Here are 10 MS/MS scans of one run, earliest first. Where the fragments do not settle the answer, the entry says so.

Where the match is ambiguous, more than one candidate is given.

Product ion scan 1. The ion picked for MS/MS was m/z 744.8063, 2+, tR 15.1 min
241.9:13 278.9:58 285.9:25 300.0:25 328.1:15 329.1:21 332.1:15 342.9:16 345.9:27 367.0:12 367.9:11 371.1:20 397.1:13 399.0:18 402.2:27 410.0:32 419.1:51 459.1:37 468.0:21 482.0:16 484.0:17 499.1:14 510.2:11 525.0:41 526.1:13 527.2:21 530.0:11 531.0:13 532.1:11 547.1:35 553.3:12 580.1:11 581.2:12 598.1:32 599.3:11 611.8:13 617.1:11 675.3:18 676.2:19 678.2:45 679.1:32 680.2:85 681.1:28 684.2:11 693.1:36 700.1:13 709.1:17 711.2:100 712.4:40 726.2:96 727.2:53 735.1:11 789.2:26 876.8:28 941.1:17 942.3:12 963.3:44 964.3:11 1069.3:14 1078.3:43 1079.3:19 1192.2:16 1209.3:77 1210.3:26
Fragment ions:
332.1,y3+
419.1,y4+
547.1,y5+
675.3,y6+
789.2,y7+
963.3,y9+
482.0,y9++
1078.3,y10+
1209.3,y11+
278.9,b2+
410.0,b3+
525.0,b4+
941.1,b8+
1069.3,b9+
735.1,precursor-H2O++
526.1,b4+ isotope
942.3,b8+ isotope
964.3,y9+ isotope
1079.3,y10+ isotope
1210.3,y11+ isotope
Best hit: MM(ox)MDSSNQQSNAK isolated at M+1
Probability correct: 55%
Lower-ranked matches: M(ox)MMDSSNQQSNAK isolated at M+1 (prob. 40%)
The fragments leave the site open.

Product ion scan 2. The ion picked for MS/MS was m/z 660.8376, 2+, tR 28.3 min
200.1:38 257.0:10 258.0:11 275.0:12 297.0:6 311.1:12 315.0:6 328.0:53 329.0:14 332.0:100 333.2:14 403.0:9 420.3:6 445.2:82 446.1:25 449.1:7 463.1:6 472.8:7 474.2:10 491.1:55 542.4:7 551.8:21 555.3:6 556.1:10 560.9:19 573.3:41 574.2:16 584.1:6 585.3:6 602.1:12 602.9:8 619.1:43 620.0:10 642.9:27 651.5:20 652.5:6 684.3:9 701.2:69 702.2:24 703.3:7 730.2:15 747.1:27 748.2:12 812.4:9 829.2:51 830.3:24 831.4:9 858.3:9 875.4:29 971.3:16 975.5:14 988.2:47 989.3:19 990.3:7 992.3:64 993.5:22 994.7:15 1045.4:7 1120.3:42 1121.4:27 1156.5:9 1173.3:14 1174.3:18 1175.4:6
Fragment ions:
275.0,y2+
332.0,y3+
445.2,y4+
573.3,y5+
701.2,y6+
829.2,y7+
992.3,y8+
1120.3,y9+
560.9,y9++
200.1,b2+
328.0,b3+
491.1,b4+
619.1,b5+
747.1,b6+
875.4,b7+
988.2,b8+
1045.4,b9+
1173.3,b10+
257.0,y2-H2O+
258.0,y2-NH3+
315.0,y3-NH3+
556.1,y5-NH3+
684.3,y6-NH3+
311.1,b3-NH3+
474.2,b4-NH3+
602.1,b5-NH3+
730.2,b6-NH3+
858.3,b7-NH3+
971.3,b8-NH3+
1156.5,b10-NH3+
463.1,a4+
446.1,y4+ isotope
574.2,y5+ isotope
620.0,b5+ isotope
702.2,y6+ isotope
748.2,b6+ isotope
830.3,y7+ isotope
989.3,b8+ isotope
1121.4,y9+ isotope
Best hit: AQQYQQQLGQK isolated at M+1
Probability correct: 90%
Lower-ranked matches: none in contention
Modified residues: none

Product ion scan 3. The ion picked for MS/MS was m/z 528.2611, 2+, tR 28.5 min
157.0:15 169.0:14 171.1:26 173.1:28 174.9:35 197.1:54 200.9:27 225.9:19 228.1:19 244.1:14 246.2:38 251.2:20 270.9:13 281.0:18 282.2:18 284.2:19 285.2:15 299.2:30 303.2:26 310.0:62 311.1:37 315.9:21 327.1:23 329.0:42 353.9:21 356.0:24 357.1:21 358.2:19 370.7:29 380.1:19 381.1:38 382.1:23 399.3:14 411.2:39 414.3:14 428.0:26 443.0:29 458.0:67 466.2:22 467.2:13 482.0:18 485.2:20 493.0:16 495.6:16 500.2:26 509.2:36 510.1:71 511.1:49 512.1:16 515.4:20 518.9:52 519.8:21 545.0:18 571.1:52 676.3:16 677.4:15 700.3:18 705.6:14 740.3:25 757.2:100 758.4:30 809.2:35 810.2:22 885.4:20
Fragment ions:
174.9,y1+
329.0,y3+
458.0,y4+
571.1,y5+
700.3,y6+
757.2,y7+
885.4,y8+
171.1,b2+
299.2,b3+
356.0,b4+
485.2,b5+
157.0,y1-H2O+
281.0,b3-H2O+
270.9,a3+
518.9,precursor-H2O++
Best hit: VAQGELEN(-nh3)GR
Probability correct: 70%
Lower-ranked matches: another sequence or form (prob. 30%)

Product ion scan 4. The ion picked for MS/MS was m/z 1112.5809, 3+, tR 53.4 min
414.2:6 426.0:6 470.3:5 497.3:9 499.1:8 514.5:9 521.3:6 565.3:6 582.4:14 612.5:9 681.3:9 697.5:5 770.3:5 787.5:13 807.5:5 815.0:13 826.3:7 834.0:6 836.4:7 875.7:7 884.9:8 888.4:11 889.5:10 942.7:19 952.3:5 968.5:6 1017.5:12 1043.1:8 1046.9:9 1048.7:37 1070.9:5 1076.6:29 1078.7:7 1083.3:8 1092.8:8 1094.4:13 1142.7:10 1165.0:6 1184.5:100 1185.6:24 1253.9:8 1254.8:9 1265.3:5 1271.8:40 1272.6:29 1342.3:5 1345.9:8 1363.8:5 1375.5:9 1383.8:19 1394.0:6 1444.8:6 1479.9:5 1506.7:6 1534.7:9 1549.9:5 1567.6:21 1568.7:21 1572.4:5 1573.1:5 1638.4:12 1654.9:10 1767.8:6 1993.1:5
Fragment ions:
514.5,y6+
787.5,y9+
888.4,y10+
1017.5,y11+
1444.8,y16+
836.4,y18++
884.9,y19++
499.1,b6+
697.5,b8+
612.5,b13++
1567.6,b17+
1993.1,b21+
1654.9,y18-NH3+
582.4,b7-H2O+
1549.9,b17-H2O+
497.3,b11++ or y6-NH3+
1568.7,b17+ isotope
Best hit: APAATSTPAPKETATTAPVQTASPAQ(deam)TTATPAAGAK
Probability correct: 65%
Lower-ranked matches: APAATSTPAPKETATTAPVQ(deam)TASPAQTTATPAAGAK (prob. 10%); APAATSTPAPKETATTAPVQTASPAQTTATPAAGAK isolated at M+1 (prob. 10%); another sequence or form (prob. 15%)

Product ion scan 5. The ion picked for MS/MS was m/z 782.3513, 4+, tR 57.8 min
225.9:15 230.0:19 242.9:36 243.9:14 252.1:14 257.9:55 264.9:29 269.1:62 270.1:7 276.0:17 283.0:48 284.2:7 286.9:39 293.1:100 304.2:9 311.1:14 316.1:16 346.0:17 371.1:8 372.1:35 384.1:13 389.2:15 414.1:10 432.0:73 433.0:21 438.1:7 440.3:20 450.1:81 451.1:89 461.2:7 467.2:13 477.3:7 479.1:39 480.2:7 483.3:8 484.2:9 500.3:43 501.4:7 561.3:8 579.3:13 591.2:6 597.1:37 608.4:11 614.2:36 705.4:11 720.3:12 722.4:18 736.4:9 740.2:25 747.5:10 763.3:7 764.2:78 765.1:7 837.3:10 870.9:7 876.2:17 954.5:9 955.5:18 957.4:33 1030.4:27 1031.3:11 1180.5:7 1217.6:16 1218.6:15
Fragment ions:
432.0,y4+
705.4,y7+
876.2,y9+
467.2,y10++
1030.4,y11+
1180.5,y23++
957.4,y28+++
257.9,b2+
372.1,b3+
500.3,b4+
597.1,b5+
242.9,y2-H2O+
414.1,y4-H2O+
230.0,a2+
740.2,a7+
837.3,y17++ or b24+++
433.0,y4+ isotope
501.4,b4+ isotope
1031.3,y11+ isotope
Best hit: AWNQPGNN(deam)GQDRDPWGSSKPGGNSEGNGNK
Probability correct: 40%
Lower-ranked matches: AWNQPGNNGQDRDPWGSSKPGGNSEGN(deam)GNK (prob. 20%); AWNQPGN(deam)NGQDRDPWGSSKPGGNSEGNGNK (prob. 10%); another sequence or form (prob. 30%)
The fragments leave the site open.

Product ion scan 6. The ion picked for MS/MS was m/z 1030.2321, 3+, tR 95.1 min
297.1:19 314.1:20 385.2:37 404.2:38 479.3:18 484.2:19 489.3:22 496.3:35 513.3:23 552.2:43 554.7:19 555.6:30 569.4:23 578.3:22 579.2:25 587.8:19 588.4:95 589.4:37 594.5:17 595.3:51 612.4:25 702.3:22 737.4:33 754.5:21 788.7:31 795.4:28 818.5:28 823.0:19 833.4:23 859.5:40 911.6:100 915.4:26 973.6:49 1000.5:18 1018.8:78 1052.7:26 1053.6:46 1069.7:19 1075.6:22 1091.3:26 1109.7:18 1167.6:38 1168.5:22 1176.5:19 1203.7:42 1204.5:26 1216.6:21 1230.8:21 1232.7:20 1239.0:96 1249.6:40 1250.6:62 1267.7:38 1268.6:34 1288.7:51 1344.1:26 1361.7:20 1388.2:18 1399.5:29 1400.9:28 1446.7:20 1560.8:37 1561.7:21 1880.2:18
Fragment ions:
404.2,y3+
588.4,y5+
788.7,y7+
859.5,y8+
973.6,y9+
1400.9,y13+
911.6,y17++
1075.6,y21++
1203.7,y24++
1239.0,y25++
1288.7,y26++
1388.2,y28++
314.1,b3+
385.2,b4+
513.3,b5+
612.4,b6+
754.5,b8+
1052.7,b11+
1109.7,b12+
1267.7,b14+
1560.8,b17+
1069.7,y10-NH3+
496.3,b5-NH3+
595.3,b6-NH3+
737.4,b8-NH3+
1249.6,b14-H2O+
589.4,y5+ isotope
1268.6,b14+ isotope
1561.7,b17+ isotope
Best hit: AQNAQVAAGQLGGTPPVKGQQ(deam)LNASIIAQTR
Probability correct: 50%
Lower-ranked matches: AQNAQVAAGQLGGTPPVKGQ(deam)QLNASIIAQTR (prob. 45%)
The fragments leave the site open.

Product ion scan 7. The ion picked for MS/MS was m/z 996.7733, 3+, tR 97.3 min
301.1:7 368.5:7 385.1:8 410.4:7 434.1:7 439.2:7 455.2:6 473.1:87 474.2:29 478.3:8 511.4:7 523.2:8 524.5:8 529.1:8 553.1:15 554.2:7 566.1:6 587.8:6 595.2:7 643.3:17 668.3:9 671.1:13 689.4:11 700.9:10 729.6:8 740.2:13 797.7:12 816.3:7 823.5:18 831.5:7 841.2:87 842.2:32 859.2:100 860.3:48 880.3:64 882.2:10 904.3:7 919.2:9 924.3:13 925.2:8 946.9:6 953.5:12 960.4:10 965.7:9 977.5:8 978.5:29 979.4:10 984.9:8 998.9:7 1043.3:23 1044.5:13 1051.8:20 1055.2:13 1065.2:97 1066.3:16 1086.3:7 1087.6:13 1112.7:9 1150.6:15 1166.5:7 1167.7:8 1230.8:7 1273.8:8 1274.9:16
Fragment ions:
553.1,y4+
668.3,y5+
880.3,y7+
1043.3,y8+
700.9,y11++
1065.2,y17++
1273.8,y21++
529.1,b5+
859.2,b8+
1166.5,b11+
671.1,b6-H2O+
841.2,b8-H2O+
554.2,y4+ isotope
842.2,b8-H2O+ isotope
860.3,b8+ isotope
1044.5,y8+ isotope
Best hit: DTPQSC(cam)GLPPIEEYKNDYPDDYNEK isolated at M+1
Probability correct: 45%
Lower-ranked matches: DTPQSC(cam)GLPPIEEYKN(deam)DYPDDYNEK (prob. 30%); another sequence or form (prob. 25%)
Deamidation and a 13C precursor both add about 1 Da.

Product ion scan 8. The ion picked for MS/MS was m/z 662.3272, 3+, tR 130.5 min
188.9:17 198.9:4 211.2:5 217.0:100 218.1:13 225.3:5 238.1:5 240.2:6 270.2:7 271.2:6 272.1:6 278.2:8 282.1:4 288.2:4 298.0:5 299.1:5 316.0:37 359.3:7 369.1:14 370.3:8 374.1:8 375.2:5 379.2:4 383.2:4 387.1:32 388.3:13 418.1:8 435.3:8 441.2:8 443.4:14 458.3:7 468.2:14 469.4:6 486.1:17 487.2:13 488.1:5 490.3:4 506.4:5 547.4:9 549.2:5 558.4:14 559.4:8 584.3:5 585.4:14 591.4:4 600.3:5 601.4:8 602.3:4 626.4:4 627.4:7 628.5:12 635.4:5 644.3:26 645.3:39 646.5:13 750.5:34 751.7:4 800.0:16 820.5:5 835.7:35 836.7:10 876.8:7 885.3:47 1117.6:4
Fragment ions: none made
Best hit: none found

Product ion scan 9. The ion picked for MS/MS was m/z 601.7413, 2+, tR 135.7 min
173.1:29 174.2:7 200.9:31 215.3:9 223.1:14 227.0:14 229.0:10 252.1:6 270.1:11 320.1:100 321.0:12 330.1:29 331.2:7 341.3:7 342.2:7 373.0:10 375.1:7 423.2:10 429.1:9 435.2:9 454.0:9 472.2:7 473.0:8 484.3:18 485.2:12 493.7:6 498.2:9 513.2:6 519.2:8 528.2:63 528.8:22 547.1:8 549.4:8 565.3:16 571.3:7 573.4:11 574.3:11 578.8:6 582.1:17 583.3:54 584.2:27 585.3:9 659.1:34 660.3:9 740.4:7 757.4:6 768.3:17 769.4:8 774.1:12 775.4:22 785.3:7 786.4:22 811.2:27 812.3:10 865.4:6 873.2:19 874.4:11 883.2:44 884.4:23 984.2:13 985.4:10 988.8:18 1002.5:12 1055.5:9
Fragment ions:
223.1,y2+
320.1,y3+
435.2,y4+
774.1,y6+
873.2,y7+
1002.5,y8+
200.9,b2+
330.1,b3+
429.1,b4+
582.1,b5+
768.3,b6+
883.2,b7+
865.4,b7-H2O+
173.1,a2+
769.4,b6+ isotope
884.4,b7+ isotope
Best hit: SIEVDWDPGF, carrying a calcium ion in place of two protons (+37.947 Da) at an undetermined site
Probability correct: 90%
Lower-ranked matches: none in contention

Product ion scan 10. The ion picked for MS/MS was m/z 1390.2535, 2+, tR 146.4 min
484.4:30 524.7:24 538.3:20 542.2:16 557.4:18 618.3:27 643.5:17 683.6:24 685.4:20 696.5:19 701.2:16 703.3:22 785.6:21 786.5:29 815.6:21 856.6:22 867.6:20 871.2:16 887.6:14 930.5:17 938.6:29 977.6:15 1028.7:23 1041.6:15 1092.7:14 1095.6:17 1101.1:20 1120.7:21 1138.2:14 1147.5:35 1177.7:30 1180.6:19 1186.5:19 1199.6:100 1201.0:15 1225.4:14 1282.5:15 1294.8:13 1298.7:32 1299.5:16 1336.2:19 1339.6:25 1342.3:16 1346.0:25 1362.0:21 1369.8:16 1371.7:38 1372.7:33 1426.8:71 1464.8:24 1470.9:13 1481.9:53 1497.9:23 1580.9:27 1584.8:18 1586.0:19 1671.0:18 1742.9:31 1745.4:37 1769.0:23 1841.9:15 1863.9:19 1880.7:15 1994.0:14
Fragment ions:
484.4,y4+
685.4,y6+
786.5,y7+
1028.7,y9+
1199.6,y11+
1298.7,y12+
1369.8,y13+
1426.8,y14+
1497.9,y15+
1742.9,y18+
1841.9,y19+
938.6,b10+
1481.9,b17+
1580.9,b18+
1994.0,b22+
1092.7,y22-H2O++
1120.7,b12-H2O+
1177.7,b13-H2O+
1464.8,b17-NH3+
Best hit: (+26)-AGVPAGVFNVVTGSAGAVGNELTSNPLVR
Probability correct: 85%
Lower-ranked matches: another sequence or form (prob. 15%)
Modified residues: an acetaldehyde adduct on the N-terminus
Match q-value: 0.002

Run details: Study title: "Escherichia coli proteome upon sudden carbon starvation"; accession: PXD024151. The specimen is from Escherichia coli. The study compares the proteome of Escherichia coli in exponential growth in LB with cells that were suddenly shifted to carbon-free M9 salts for 4 hours. Each condition has two biological replicates, analysed label-free. Proteins were proteolysed with trypsin. Acquired on LTQ Orbitrap Elite with CID. Fragment tolerance: 0.5 m/z.